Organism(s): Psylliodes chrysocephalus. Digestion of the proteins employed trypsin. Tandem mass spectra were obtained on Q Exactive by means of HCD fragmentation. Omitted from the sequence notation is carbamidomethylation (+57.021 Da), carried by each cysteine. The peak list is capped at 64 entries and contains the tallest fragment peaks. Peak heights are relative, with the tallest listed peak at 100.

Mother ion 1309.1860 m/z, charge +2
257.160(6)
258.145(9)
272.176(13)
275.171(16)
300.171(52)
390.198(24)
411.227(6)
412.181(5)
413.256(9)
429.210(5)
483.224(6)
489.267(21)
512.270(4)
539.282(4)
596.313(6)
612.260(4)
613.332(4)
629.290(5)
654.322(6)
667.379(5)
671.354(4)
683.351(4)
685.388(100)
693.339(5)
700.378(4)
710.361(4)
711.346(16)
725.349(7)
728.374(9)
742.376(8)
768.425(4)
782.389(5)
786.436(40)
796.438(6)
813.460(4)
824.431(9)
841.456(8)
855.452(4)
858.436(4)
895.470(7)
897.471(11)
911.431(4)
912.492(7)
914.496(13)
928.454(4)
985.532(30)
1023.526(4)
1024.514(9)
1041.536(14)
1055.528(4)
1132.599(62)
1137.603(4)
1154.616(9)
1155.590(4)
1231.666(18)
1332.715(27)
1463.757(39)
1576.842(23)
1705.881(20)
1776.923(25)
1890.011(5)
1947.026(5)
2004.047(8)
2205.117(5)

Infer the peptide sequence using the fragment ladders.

Charge 2+ and m/z 1309.1860 put the neutral mass of the precursor at 2616.357 Da.

y series, reading in from the C-terminus, initial value water plus a proton (19.018):
y2 275.171: +256.153 = tentatively K + Q, order unknown
y3 390.198: +115.027 = D
y4 489.267: +99.069 = V
y6 685.388: +196.121 = tentatively P + V, order unknown
y7 786.436: +101.048 = T
y8 914.496: +128.060 = Q
y9 985.532: +71.036 = A
y10 1132.599: +147.067 = F
y11 1231.666: +99.067 = V
y12 1332.715: +101.049 = T
y13 1463.757: +131.042 = M
y14 1576.842: +113.085 = L/I
y15 1705.881: +129.039 = E
y16 1776.923: +71.042 = A
y17 1890.011: +113.088 = L/I
y18 1947.026: +57.015 = G
y19 2004.047: +57.021 = G
y21 2205.117: +201.070 = tentatively N + S, order unknown
MH+ exceeds the last y ion by 412.25, corresponding to unidentified residues

Here is the b series, read from the N-terminus and starting from a proton (1.007):
b2 300.171: +299.164 = tentatively L/I + W, order unknown
b3 413.256: +113.085 = L/I
b? 671.354: +258.098 = a gap consistent with E + E
b? 728.374: +57.020 = G
b? 841.456: +113.082 = L/I
b? 912.492: +71.036 = A
b? 1041.536: +129.044 = E
b? 1154.616: +113.080 = L/I

These singly charged ions give only part of the sequence: <299.164>L<201.070>GGLAELMTVFAQT<196.121>VD<256.153>. L = Leu or Ile.

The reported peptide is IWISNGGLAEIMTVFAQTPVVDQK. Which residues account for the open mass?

- IW: calculated 299.163, observed 299.164
- SN: calculated 201.075, observed 201.070
- PV: calculated 196.121, observed 196.121
- QK: calculated 256.154, observed 256.153
The whole peptide comes to 2616.362 Da, against 2616.357 measured.

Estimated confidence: near certain
Explained peaks: 685.39 is y6, 1132.60 is y10, 300.17 is b2, 786.44 is y7, 1463.76 is y13, 985.53 is y9, 1332.72 is y12, 1776.92 is y16, 390.20 is y3, 1576.84 is y14, 489.27 is y4, 1705.88 is y15, 1231.67 is y11, 711.35 is b7-NH3, 275.17 is y2, 1041.54 is b10, 914.50 is y8, 272.18 is a2, 897.47 is y8-NH3, 258.15 is y2-NH3, 728.37 is b7, 824.43 is b8-NH3, 1154.62 is b11, 1024.51 is b10-NH3, 413.26 is b3, 841.46 is b8, 2004.05 is y19, 895.47 is b9-NH3, 912.49 is b9, 257.16 is y2-H2O, 411.23 is int PVVD, 654.32 is b6-NH3, 596.31 is b5-H2O, 2205.12 is y21, 667.38 is y6-H2O, 1890.01 is y17, 1947.03 is y18, 1023.53 is b10-H2O, 813.46 is a8, 671.35 is b6, 1137.60 is b11-NH3, 539.28 is int PVVDQ, 700.38 is a7, 768.43 is y7-H2O, 710.36 is b7-H2O